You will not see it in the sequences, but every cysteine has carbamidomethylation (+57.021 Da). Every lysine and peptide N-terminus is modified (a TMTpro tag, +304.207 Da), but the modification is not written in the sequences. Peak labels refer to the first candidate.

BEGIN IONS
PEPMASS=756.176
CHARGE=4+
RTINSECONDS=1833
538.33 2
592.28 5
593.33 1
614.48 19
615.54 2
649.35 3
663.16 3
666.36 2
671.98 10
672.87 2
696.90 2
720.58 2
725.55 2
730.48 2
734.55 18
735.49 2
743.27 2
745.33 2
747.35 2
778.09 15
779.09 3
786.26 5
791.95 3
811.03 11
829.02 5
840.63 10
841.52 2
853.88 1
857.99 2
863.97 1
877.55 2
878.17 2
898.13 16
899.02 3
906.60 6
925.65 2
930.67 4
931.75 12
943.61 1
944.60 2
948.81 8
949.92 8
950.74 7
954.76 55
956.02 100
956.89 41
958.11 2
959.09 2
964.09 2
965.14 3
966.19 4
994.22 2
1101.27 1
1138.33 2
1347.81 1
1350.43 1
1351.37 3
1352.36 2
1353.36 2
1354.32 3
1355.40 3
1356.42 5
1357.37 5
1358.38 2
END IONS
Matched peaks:
592.28: b3
593.33: b3 isotope
614.48: y5^2
666.36: y3
671.98: y6^2
734.55: b9^2
778.09: y8^2
811.03: y14^3
840.63: b11^2
898.13: b12^2
994.22: y9^2
First choice: SAEGPSTTKPDDKEQSK (99%)
Modified residues: only the fixed ones
Protein match: Microtubule-associated protein 6 (MAP6, Q96JE9)
Protein positions: 412-428
Stretches of unproven order: S1-E3, G4-T8, P10-D11, K13-E14, Q15-K17

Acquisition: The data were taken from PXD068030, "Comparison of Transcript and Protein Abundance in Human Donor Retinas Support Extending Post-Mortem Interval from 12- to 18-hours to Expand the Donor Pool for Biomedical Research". The biological source of the sample is Homo sapiens. Conditions of this sample: material: retina (macular punch inferior to fovea); mixed in multiplex: post-mortem interval 12 h and 18 h, 7 donors; fraction: high pH fraction 24% acetonitrile. Enzyme used for proteolysis: trypsin. Instrument used: Orbitrap Eclipse. Fragmentation used: CID. The fragment scans are low resolution (about ±0.5 m/z).